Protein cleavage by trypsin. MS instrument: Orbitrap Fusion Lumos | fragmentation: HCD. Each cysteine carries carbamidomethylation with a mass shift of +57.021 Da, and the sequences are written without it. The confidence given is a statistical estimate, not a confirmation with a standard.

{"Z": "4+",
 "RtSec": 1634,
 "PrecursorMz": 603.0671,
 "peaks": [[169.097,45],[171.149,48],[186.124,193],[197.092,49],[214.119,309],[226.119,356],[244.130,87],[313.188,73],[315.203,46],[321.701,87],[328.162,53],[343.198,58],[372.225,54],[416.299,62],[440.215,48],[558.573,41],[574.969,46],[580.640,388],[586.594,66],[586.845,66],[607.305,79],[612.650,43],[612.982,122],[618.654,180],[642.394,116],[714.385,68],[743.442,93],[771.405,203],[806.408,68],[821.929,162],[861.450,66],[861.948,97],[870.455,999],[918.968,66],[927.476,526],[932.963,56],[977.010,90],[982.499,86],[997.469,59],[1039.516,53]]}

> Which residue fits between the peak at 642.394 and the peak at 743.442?
Observed difference: 101.048. Matching residue: threonine (T). Residue mass: 101.048.

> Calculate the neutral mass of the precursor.
2408.239 Da, which is the difference m/z − 1.00728 multiplied by 4.

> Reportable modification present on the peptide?
No, none to report.

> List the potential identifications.
1) GSVVNVNPTNTRPQSDTPEIRK [near certain, 99%]

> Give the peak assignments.
870.455 [y15++] | 927.476 [y16++] | 580.640 [y15+++] | 226.119 [b3-H2O+] | 214.119 [internal VN] | 771.405 [y13++] | 186.124 [internal VN-CO] | 618.654 [y16+++] | 821.929 [y14++] | 642.394 [y5+] | 861.948 [y15-NH3++] | 743.442 [y6+] | 977.010 [y17++] | 244.130 [b3+] | 321.701 [y5++] | 982.499 [b10+] | 313.188 [y5-NH3++] | 714.385 [y12++] | 918.968 [y16-NH3++] | 861.450 [y15-H2O++] | 416.299 [y3+] | 343.198 [b4+] | 932.963 [b18++] | 372.225 [y6++] | 328.162 [internal NVN] | 440.215 [b5-NH3+] | 315.203 [a4+]

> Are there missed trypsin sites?
Uncut after R21; total 1.

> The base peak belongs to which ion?
The peak at m/z 870.455 is assigned to y15++, which represents the last 15 residues (PTNTRPQSDTPEIRK), charge 2+.

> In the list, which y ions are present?
y3, y5, y6, y12, y13, y14, y15, y16 and y17.

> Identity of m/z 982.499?
At m/z 982.499 the ion is b10+, which denotes the first 10 residues (GSVVNVNPTN), charge 1+.